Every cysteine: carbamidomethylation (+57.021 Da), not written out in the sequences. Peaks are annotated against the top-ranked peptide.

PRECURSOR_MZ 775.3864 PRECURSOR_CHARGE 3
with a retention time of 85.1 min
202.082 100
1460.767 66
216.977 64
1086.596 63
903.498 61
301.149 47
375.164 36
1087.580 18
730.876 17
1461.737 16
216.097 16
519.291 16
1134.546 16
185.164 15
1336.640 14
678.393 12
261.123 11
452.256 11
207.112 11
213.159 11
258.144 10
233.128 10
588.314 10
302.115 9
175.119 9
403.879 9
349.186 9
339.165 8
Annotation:
ion	m/z
b_2	202.082
PY-28 internal	233.128
PY internal	261.123
b_3	301.149
PYN internal	375.164
y_13(2+)	730.876
y_10	1086.596
y_13	1460.767
First choice: SNVMMTSIPYNPGWTVKVDGK
Probability: 60%
Neutral mass: 2323.137 Da

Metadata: Source species: Streptococcus mutans serotype C. Proteolytic enzyme: trypsin. Acquisition was done on Q Exactive HF.